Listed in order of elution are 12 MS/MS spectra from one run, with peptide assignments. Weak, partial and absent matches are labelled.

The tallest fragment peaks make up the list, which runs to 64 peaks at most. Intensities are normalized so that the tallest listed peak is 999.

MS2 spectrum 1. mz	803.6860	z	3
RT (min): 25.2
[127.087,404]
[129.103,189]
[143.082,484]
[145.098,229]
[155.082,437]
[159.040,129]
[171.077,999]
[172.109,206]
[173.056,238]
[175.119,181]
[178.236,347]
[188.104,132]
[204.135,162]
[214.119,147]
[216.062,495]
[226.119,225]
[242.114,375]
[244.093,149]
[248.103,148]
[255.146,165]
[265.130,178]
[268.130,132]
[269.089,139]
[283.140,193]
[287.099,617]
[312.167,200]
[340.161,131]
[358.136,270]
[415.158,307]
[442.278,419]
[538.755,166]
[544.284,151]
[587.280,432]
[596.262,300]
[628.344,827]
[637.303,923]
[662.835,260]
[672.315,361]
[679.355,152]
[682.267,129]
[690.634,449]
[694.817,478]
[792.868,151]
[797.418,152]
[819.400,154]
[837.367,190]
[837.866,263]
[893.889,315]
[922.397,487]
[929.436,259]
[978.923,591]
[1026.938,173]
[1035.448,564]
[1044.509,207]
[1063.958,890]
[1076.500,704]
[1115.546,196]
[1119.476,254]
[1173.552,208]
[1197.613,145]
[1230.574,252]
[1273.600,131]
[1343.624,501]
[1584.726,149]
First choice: GPQGP[Oxidation]P[Oxidation]GP[Oxidation]P[Oxidation]GDDGMRGEDGEIGPR
Confidence in the match: moderate, 75%
Could also be: another sequence or form (very weak, 25%)
Fragment matches: a(2) 127.09 | int GP[Oxidation]-CO 143.08 | b(2) 155.08 | int GP[Oxidation] 171.08 | int GD 173.06 | y(1) 175.12 | int PQ 226.12 | a(3) 255.15 | b(3)-H2O 265.13 | b(3) 283.14 | y(3)-NH3 312.17 | b(4) 340.16 | y(4) 442.28 | y(6) 628.34 | y(12)++ 637.30 | y(13)++ 694.82 | y(16)++ 837.37 | y(16)++ isotope 837.87 | y(17)++ 893.89 | y(18)++ 922.40 | y(9) 929.44 | y(19)++ 978.92 | y(20)-NH3++ 1026.94 | y(20)++ 1035.45 | y(21)++ 1063.96 | y(22)-NH3++ 1119.48 | y(12) 1273.60

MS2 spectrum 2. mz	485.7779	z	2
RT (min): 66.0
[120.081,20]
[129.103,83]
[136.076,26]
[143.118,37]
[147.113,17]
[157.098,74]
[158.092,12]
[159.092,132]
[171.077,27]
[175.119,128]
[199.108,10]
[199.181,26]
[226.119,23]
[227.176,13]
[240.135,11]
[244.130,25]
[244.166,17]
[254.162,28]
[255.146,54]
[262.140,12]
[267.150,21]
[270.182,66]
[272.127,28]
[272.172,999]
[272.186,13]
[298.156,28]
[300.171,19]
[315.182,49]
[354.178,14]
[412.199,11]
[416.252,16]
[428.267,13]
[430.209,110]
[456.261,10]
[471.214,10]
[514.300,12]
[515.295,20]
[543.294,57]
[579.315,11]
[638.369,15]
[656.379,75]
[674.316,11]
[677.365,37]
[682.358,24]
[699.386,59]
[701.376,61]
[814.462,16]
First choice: [Carbamyl]-LLWKDPR
Confidence in the match: strong, 90%
Chemical formula: C45H71N13O11 | Cleavages seen: 5 of 6
Fragment matches: a(1) 129.10 | b(1) 157.10 | y(1)-NH3 158.09 | imm. W 159.09 | y(1) 175.12 | int KD 244.13 | y(2)-H2O 254.16 | y(2)-NH3 255.15 | b(2) 270.18 | y(2) 272.17 | int LW 300.17 | int WK 315.18 | a(3) 428.27 | int WKD 430.21 | b(3) 456.26 | y(4) 515.30 | int LWKD 543.29 | b(5)-NH3 682.36 | b(5) 699.39 | y(5) 701.38 | y(6) 814.46

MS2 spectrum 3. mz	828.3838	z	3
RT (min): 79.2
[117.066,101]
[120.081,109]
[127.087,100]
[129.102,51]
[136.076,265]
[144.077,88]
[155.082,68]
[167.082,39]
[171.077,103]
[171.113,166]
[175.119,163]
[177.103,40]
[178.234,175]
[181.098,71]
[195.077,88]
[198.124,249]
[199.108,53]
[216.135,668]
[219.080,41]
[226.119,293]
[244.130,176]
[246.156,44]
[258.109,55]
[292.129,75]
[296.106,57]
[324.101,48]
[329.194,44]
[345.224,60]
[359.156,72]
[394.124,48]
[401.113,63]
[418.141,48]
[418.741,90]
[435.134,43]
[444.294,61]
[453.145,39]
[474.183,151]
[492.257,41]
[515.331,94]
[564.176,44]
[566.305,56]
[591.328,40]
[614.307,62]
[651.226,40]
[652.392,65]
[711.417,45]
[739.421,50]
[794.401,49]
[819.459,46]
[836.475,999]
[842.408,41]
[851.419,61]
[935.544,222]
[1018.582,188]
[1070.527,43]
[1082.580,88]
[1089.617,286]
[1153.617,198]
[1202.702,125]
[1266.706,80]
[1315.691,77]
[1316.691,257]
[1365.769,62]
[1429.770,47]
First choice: [Carbamidomethyl]-SVDDYQEC[Carbamidomethyl]YLAM[Oxidation]VPSHAVVAR
Confidence in the match: moderate, 75%
Could also be: another sequence or form (very weak, 25%)
Fragment matches: a(1) 117.07 | imm. Y 136.08 | int AV 171.11 | y(1) 175.12 | a(2) 216.14 | int AM[Oxidation] 219.08 | b(2)-H2O 226.12 | b(2) 244.13 | y(2) 246.16 | int QE 258.11 | int YQ 292.13 | int C[Carbamidomethyl]Y-CO 296.11 | int C[Carbamidomethyl]Y 324.10 | y(3) 345.22 | b(3) 359.16 | int DDY 394.12 | int QEC[Carbamidomethyl] 418.14 | y(8)++ 418.74 | int EC[Carbamidomethyl]Y-H2O 435.13 | y(4) 444.29 | int EC[Carbamidomethyl]Y 453.15 | b(4) 474.18 | int PSHAV 492.26 | y(5) 515.33 | int PSHAVV 591.33 | y(6) 652.39 | y(7) 739.42 | y(8) 836.48 | y(9) 935.54 | y(10)-CH4SO 1018.58 | y(10) 1082.58 | y(11)-CH4SO 1089.62 | y(11) 1153.62 | y(12)-CH4SO 1202.70 | y(12) 1266.71 | y(13)-CH4SO 1365.77 | y(13) 1429.77

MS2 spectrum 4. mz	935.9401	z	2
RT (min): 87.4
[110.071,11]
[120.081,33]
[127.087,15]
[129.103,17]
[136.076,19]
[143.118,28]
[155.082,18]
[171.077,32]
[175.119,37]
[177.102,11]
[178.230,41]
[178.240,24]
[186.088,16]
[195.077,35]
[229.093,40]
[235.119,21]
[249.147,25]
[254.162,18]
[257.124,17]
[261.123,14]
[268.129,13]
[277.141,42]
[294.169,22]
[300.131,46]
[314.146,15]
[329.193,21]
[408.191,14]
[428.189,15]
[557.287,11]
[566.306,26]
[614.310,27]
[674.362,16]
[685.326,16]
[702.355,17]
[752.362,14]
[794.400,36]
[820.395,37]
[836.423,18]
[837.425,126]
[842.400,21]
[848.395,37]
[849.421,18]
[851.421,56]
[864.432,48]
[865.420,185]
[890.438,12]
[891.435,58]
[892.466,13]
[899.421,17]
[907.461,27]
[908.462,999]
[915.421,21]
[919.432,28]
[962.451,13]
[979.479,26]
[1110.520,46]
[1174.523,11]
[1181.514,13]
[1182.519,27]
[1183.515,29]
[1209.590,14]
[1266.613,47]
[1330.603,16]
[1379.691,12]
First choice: [Carbamyl]-AGGAQLGVM[Oxidation]QGPMGPMGPR
Confidence in the match: weak, 40%
Could also be: another sequence or form (weak, 60%)
Fragment matches: y(1) 175.12 | b(3) 229.09 | y(2)-H2O 254.16 | b(4) 300.13 | y(3) 329.19 | b(5) 428.19 | y(5) 557.29 | y(6) 614.31 | y(8) 842.40 | y(9) 899.42 | b(10)-CH4SO 908.46 | y(11)-CH4SO 1110.52 | y(11) 1174.52 | y(12)-CH4SO 1209.59 | y(13)-CH4SO 1266.61 | y(13) 1330.60 | y(14)-CH4SO 1379.69

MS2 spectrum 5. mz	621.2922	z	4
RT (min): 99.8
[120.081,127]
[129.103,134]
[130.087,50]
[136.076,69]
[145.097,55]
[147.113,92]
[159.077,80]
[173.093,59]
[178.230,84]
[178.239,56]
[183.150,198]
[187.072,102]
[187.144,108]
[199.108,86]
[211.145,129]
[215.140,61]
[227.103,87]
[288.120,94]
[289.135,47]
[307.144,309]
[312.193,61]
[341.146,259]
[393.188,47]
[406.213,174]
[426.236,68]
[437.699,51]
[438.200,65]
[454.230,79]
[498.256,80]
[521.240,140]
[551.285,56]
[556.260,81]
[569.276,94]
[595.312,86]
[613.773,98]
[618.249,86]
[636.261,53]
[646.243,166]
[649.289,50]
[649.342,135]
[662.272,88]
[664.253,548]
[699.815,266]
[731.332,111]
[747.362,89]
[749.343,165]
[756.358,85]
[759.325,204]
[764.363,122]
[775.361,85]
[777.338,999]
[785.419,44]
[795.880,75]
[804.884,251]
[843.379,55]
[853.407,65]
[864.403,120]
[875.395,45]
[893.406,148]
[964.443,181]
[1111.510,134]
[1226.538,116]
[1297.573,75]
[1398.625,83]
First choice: DAIPENLPPLTADFAEDKDVC[Carbamidomethyl]K with an aluminium ion in place of three protons (+23.958 Da); the site is not settled
Confidence in the match: strong, 90%
Fragment matches: imm. F 120.08 | y(1)-H2O 129.10 | y(1)-NH3 130.09 | int TA-CO 145.10 | y(1) 147.11 | a(2) 159.08 | int TA 173.09 | int IP-CO 183.15 | b(2) 187.07 | int LT-CO 187.14 | int IP 211.15 | int LT 215.14 | int TAD 288.12 | y(2)-H2O 289.14 | y(2) 307.14 | int PLT 312.19 | y(3) 406.21 | y(7)-H2O++ 438.20 | int PLTAD 498.26 | y(4) 521.24 | y(9)++ 556.26 | y(15)+++ 569.28 | int PPLTAD 595.31 | y(10)++ 613.77 | a(6) 636.26 | b(6)-H2O 646.24 | y(11)++ 649.29 | y(5) 649.34 | b(6) 664.25 | y(12)++ 699.82 | a(7) 749.34 | y(13)++ 756.36 | b(7)-H2O 759.33 | y(6) 764.36 | b(7) 777.34 | y(14)-H2O++ 795.88 | y(14)++ 804.88 | y(15)++ 853.41 | y(7)-H2O 875.40 | y(7) 893.41 | y(8) 964.44 | y(9) 1111.51 | y(10) 1226.54 | y(11) 1297.57 | y(12) 1398.63

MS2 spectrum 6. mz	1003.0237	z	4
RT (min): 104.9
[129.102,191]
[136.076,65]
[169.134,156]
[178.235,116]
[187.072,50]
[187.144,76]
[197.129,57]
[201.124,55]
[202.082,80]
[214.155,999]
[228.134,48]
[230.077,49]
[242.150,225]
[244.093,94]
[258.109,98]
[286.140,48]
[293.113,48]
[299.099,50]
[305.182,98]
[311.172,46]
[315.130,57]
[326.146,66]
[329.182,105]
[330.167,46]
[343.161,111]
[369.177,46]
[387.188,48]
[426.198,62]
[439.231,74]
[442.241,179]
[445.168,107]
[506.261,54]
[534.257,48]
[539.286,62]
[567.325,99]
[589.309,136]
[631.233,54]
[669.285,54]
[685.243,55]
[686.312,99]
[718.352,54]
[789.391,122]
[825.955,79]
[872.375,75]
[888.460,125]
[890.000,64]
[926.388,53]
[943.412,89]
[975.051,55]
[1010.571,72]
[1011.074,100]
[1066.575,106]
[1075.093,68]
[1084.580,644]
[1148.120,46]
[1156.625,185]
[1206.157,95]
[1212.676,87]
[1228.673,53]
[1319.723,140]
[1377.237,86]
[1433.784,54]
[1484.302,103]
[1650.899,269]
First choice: [Carbamidomethyl]-AISNNEADAVTLDGGLVYEAGLKPNNLKPVVAEFHGTK
Confidence in the match: weak, 50%
Could also be: another sequence or form (weak, 50%)
Fragment matches: y(1)-H2O 129.10 | imm. Y 136.08 | int PV-CO 169.13 | int AD 187.07 | int PV 197.13 | int IS 201.12 | int SN 202.08 | a(2) 214.16 | int NL 228.13 | int DGG 230.08 | b(2) 242.15 | int NE 244.09 | int ADA 258.11 | int DAV 286.14 | int YE 293.11 | y(3) 305.18 | b(3)-H2O 311.17 | int NEA 315.13 | int PNN 326.15 | b(3) 329.18 | int TLD 330.17 | int LDGG 343.16 | int DAVT 387.19 | b(4)-NH3 426.20 | int PNNL 439.23 | y(4) 442.24 | int SNNE 445.17 | int PNNLK 567.33 | y(5) 589.31 | b(6)-NH3 669.29 | b(6) 686.31 | y(6) 718.35 | y(7) 789.39 | y(15)++ 825.96 | b(8) 872.38 | y(8) 888.46 | y(16)++ 890.00 | b(9)-NH3 926.39 | b(9) 943.41 | y(18)++ 975.05 | y(19)++ 1010.57 | y(19)++ isotope 1011.07 | y(10)-H2O 1066.58 | y(20)++ 1075.09 | y(10) 1084.58 | y(21)-NH3++ 1148.12 | y(21)++ 1156.63 | y(22)++ 1206.16 | y(11) 1212.68 | y(25)++ 1319.72 | y(26)++ 1377.24 | y(27)++ 1433.78 | y(28)++ 1484.30 | y(15) 1650.90

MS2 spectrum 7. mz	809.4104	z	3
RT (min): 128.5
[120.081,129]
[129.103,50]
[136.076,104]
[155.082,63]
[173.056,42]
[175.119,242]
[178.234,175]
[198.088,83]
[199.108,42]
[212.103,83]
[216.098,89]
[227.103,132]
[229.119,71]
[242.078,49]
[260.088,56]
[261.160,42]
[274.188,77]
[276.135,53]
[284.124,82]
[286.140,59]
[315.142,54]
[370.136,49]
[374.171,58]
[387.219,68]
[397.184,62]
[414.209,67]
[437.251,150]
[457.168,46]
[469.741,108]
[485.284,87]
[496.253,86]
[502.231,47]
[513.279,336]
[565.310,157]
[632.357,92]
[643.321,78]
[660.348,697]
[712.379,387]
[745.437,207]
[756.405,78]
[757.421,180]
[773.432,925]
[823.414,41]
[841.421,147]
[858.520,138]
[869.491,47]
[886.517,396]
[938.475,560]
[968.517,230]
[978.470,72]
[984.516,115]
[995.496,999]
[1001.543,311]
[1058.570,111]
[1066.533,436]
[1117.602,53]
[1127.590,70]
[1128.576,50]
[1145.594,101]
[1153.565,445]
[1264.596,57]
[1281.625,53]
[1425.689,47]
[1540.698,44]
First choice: [Carbamyl]-RDVVFLIDGSQSAGPEFQYVR
Confidence in the match: strong, 90%
Chemical formula: C108H164N30O34 | Cleavages seen: 19 of 20
Fragment matches: imm. F 120.08 | imm. Y 136.08 | int GP 155.08 | int DG 173.06 | y(1) 175.12 | int SQ-H2O 198.09 | int PE-CO 199.11 | int SQ 216.10 | int PE 227.10 | int ID 229.12 | int DGS-H2O 242.08 | int DGS 260.09 | int FL 261.16 | y(2) 274.19 | int FQ 276.14 | int GPE 284.12 | int IDG 286.14 | b(2) 315.14 | int PEF 374.17 | b(6)++ 387.22 | b(3)-NH3 397.18 | b(3) 414.21 | y(3) 437.25 | y(7)++ 469.74 | a(4) 485.28 | b(4)-NH3 496.25 | int PEFQ 502.23 | b(4) 513.28 | y(4) 565.31 | a(5) 632.36 | b(5)-NH3 643.32 | b(5) 660.35 | y(5) 712.38 | a(6) 745.44 | b(6)-NH3 756.41 | b(6) 773.43 | y(6)-H2O 823.41 | y(6) 841.42 | a(7) 858.52 | b(7)-NH3 869.49 | b(7) 886.52 | y(7) 938.48 | y(8)-NH3 978.47 | b(8)-NH3 984.52 | y(8) 995.50 | b(8) 1001.54 | b(9) 1058.57 | y(9) 1066.53 | a(10) 1117.60 | b(10)-H2O 1127.59 | b(10)-NH3 1128.58 | b(10) 1145.59 | y(10) 1153.57 | y(11)-NH3 1264.60 | y(11) 1281.63 | y(13) 1425.69 | y(14) 1540.70

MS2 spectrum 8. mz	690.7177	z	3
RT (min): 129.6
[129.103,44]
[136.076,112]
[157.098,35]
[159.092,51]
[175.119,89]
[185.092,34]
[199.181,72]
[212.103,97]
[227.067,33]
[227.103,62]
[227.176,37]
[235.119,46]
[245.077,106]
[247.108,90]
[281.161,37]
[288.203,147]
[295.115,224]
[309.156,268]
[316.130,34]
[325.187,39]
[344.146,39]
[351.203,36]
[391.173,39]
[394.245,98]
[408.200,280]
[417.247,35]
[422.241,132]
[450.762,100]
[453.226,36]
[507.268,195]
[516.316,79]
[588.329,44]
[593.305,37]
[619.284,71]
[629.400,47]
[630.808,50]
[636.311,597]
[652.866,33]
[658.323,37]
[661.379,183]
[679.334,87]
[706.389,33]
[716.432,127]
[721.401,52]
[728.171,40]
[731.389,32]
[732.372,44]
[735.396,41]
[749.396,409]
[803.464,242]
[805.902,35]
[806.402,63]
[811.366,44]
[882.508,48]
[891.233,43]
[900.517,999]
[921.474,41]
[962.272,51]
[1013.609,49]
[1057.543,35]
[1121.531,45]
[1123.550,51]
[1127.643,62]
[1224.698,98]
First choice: [Carbamyl]-NHLVEIPPNLPSSLVELR
Confidence in the match: strong, 90%
Chemical formula: C92H152N26O28 | Cleavages seen: 16 of 17
Fragment matches: int PS-CO 157.10 | y(1) 175.12 | int PS 185.09 | int PN 212.10 | y(2) 288.20 | b(2) 295.12 | int PPN 309.16 | int PNL 325.19 | b(3)-NH3 391.17 | b(3) 408.20 | y(3) 417.25 | int IPPN 422.24 | y(8)++ 450.76 | b(4) 507.27 | y(4) 516.32 | b(5)-NH3 619.28 | y(5) 629.40 | b(5) 636.31 | y(12)-NH3++ 652.87 | y(12)++ 661.38 | y(6) 716.43 | a(6) 721.40 | b(6)-H2O 731.39 | b(6)-NH3 732.37 | b(6) 749.40 | y(7) 803.46 | y(8)-H2O 882.51 | y(8) 900.52 | y(9) 1013.61 | b(9) 1057.54 | y(10) 1127.64 | y(11) 1224.70

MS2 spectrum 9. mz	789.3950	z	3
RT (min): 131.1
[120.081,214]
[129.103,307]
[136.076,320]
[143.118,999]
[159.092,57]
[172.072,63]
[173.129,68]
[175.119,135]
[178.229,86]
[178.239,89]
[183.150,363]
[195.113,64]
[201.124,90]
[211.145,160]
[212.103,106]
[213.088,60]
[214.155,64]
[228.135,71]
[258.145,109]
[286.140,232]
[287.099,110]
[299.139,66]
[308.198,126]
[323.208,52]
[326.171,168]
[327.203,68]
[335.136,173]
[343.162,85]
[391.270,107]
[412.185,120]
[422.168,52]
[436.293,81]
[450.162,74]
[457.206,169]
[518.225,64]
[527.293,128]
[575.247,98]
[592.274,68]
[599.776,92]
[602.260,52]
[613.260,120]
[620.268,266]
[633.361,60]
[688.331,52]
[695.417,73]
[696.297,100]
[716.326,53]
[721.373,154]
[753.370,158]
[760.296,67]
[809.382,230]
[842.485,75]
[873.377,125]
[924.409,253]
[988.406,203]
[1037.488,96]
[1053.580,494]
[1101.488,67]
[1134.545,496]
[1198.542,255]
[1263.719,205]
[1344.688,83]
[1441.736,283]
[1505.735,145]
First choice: [Carbamidomethyl]-LDGNYLKPPIPLDLM[Oxidation]MC[Carbamidomethyl]FR
Confidence in the match: moderate, 70%
Could also be: another sequence or form (very weak, 30%)
Fragment matches: imm. F 120.08 | imm. Y 136.08 | a(1) 143.12 | y(1) 175.12 | a(2) 258.15 | b(2) 286.14 | int DGN 287.10 | int PPI 308.20 | int KPP 323.21 | int PLD 326.17 | int GNY 335.14 | b(3) 343.16 | int LKPP 436.29 | int DGNY 450.16 | b(4) 457.21 | a(5) 592.27 | y(9)++ 599.78 | b(5)-H2O 602.26 | y(4) 613.26 | b(5) 620.27 | int PPIPLD 633.36 | y(5)-CH4SO 696.30 | b(6)-NH3 716.33 | y(12)-CH4SO++ 721.37 | y(12)++ 753.37 | y(5) 760.30 | y(6)-CH4SO 809.38 | y(6) 873.38 | y(7)-CH4SO 924.41 | y(7) 988.41 | y(8)-CH4SO 1037.49 | y(8) 1101.49 | y(9)-CH4SO 1134.55 | y(9) 1198.54 | y(11)-CH4SO 1344.69 | y(12)-CH4SO 1441.74 | y(12) 1505.74

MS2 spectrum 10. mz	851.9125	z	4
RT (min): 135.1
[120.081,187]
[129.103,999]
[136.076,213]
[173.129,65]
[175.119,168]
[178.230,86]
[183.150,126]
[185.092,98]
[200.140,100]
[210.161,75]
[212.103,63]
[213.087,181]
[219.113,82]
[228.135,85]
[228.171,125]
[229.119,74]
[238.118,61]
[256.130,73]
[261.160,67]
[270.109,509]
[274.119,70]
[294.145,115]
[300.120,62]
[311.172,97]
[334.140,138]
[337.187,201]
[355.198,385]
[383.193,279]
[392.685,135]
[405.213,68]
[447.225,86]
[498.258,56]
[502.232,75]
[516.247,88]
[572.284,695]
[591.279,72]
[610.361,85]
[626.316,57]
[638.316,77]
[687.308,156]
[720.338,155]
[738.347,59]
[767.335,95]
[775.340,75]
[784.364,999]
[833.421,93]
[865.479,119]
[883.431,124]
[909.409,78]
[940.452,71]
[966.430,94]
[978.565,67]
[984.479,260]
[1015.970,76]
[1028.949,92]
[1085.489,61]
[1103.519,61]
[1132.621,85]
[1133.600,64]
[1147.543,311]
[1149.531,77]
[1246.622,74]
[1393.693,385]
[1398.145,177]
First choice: KVPDGLPSALEQLYMEHNNVYTVPDSYFR, carrying a sodium ion in place of a proton (+21.982 Da) at an undetermined site
Confidence in the match: strong, 90%
Fragment matches: imm. F 120.08 | imm. Y 136.08 | y(1) 175.12 | int PS 185.09 | b(2)-H2O 210.16 | int PD 213.09 | b(2) 228.17 | int PSA-H2O 238.12 | int PSA 256.13 | int PDG 270.11 | int PDS 300.12 | int GLPS 355.20 | int PDGL 383.19 | y(6)++ 392.69 | int QLY 405.21 | int PSALE 498.26 | y(4) 572.28 | b(6) 610.36 | int PSALEQ 626.32 | y(5) 687.31 | y(6)-NH3 767.34 | y(6) 784.36 | b(9) 865.48 | y(7) 883.43 | b(10) 978.57 | y(8) 984.48 | y(16)++ 1028.95 | y(17)++ 1085.49 | y(9) 1147.54 | y(10) 1246.62 | y(23)++ 1398.15

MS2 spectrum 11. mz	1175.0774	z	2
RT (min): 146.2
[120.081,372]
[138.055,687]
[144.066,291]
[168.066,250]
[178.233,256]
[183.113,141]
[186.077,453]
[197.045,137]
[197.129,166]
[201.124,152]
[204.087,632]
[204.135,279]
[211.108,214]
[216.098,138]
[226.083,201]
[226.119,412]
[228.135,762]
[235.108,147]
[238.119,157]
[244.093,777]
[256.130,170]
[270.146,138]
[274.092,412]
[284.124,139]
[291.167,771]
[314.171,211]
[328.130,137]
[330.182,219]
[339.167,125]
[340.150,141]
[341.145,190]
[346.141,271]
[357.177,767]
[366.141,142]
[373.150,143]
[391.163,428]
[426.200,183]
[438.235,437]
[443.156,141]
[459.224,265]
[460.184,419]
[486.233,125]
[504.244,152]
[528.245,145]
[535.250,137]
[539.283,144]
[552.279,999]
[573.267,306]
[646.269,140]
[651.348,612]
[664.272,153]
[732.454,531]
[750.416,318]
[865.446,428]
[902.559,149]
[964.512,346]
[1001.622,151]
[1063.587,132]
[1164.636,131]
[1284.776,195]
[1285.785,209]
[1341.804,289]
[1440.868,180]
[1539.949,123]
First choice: unknown

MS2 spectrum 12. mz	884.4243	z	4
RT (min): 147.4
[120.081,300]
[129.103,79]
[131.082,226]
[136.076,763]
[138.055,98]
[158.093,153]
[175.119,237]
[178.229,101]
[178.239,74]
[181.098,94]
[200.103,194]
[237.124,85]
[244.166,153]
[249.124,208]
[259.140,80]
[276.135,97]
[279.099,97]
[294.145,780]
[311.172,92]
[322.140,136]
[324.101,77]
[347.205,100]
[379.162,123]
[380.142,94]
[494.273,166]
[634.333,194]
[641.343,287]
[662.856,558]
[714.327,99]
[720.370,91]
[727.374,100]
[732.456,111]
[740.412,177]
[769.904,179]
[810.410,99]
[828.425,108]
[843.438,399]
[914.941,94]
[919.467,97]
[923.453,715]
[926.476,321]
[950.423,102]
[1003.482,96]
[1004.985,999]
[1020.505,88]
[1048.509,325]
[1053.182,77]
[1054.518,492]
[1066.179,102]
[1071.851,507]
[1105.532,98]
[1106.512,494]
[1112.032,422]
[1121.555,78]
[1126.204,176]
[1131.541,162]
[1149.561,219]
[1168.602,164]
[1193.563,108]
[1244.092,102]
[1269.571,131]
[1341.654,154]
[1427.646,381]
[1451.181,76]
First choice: [Carbamidomethyl]-TYGVRPSTETYDVYC[Carbamidomethyl]FVDRLEGEVFFATR
Confidence in the match: moderate, 75%
Could also be: another sequence or form (very weak, 25%)
Fragment matches: imm. F 120.08 | a(1) 131.08 | imm. Y 136.08 | y(1)-NH3 158.09 | y(1) 175.12 | y(2)-NH3 259.14 | int YD 279.10 | a(2) 294.15 | b(2) 322.14 | int YC[Carbamidomethyl] 324.10 | y(3) 347.21 | b(3) 379.16 | y(4) 494.27 | b(5) 634.33 | y(5) 641.34 | y(11)++ 662.86 | b(12)++ 714.33 | y(12)++ 720.37 | y(6) 740.41 | y(13)++ 769.90 | y(14)++ 843.44 | y(15)-NH3++ 914.94 | b(8) 919.47 | y(15)++ 923.45 | y(8) 926.48 | y(16)++ 1004.99 | b(9) 1048.51 | y(17)++ 1054.52 | y(27)+++ 1071.85 | y(18)++ 1112.03 | a(10) 1121.56 | y(28)+++ 1126.20 | b(10)-H2O 1131.54 | b(10) 1149.56 | y(10) 1168.60 | y(19)++ 1193.56 | y(20)++ 1244.09 | b(12) 1427.65 | y(24)++ 1451.18

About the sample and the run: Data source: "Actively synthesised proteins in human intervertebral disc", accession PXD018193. Sample from Homo sapiens. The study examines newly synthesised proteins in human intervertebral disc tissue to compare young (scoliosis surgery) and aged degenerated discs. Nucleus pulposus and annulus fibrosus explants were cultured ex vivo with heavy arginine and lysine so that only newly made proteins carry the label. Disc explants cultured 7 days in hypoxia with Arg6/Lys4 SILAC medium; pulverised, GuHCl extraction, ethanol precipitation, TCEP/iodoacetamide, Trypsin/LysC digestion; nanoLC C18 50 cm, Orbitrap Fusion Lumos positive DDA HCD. Protease for the digest: trypsin. Recorded with HCD fragmentation (instrument: Orbitrap Fusion Lumos).